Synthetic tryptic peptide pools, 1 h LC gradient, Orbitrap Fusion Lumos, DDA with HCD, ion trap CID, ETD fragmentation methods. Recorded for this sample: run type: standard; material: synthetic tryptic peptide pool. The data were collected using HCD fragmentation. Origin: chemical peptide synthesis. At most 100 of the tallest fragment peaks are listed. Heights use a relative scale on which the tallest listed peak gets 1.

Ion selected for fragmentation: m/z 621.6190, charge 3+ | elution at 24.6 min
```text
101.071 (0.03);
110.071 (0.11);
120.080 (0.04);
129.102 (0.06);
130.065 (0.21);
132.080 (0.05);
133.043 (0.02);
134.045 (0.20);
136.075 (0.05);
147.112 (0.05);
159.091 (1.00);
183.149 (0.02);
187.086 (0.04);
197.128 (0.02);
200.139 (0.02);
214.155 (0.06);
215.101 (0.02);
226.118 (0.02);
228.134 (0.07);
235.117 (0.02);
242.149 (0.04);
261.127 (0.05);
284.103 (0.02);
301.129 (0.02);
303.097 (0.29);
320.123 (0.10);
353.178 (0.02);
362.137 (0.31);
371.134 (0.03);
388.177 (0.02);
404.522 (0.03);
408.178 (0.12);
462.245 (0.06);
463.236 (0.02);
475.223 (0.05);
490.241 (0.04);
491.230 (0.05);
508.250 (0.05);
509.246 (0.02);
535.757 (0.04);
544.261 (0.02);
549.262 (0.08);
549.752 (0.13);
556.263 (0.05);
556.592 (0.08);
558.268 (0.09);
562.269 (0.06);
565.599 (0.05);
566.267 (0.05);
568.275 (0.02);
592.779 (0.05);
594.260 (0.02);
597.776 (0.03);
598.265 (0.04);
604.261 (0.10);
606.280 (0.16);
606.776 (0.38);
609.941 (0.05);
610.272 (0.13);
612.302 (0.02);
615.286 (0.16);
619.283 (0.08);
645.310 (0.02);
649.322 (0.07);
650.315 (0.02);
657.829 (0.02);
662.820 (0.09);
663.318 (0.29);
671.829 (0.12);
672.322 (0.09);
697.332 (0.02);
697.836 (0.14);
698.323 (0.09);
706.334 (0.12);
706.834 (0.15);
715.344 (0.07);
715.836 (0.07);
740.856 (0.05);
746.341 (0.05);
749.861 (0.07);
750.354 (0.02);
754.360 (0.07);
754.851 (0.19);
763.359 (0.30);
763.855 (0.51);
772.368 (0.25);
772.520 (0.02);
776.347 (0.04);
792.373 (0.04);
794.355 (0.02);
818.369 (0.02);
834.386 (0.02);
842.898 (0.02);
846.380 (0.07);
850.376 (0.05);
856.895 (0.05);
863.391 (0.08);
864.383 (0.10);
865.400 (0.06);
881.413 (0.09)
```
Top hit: QLEHQSSAPHNISNWD
Estimated confidence: confident
Modifications: none; Precursor mass error: +0.4 ppm; Bond coverage: 9 of 15; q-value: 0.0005; Observed mass: 1861.835 Da; Peptide ends: one end was not made by the enzyme
Peak labels:
ion	m/z
W immonium	159.091
b14-NH3 2+	763.855
b11-NH3 2+	606.776
b14-H2O 2+	763.359
b12-NH3 2+	663.318
b14 2+	772.368
y1	134.045
b11-H2O 2+	606.280
b11 2+	615.286
b13-NH3 2+	706.834
b10-NH3 2+	549.752
b12 2+	671.829
H immonium	110.071
b8-NH3	864.383
y2	320.123
b10 2+	558.268
b8	881.413
b12-H2O 2+	662.820
b12 2+ isotope	672.322
b10-H2O 2+	549.262
b8-H2O	863.391
b5-NH3	619.283
b13 2+ isotope	715.836
b13 2+	715.344
int(NI)	228.134
a2	214.155
b15 2+	865.400
int(PHNI)	462.245
b4-NH3	491.230
b4	508.250
b15-NH3 2+	856.895
b7-H2O	792.373
b2	242.149
b4-H2O	490.241
a1	101.071
int(NI-CO)	200.139
b3-H2O	353.178
b4 isotope	509.246
int(PH)	235.117
int(NW)	301.129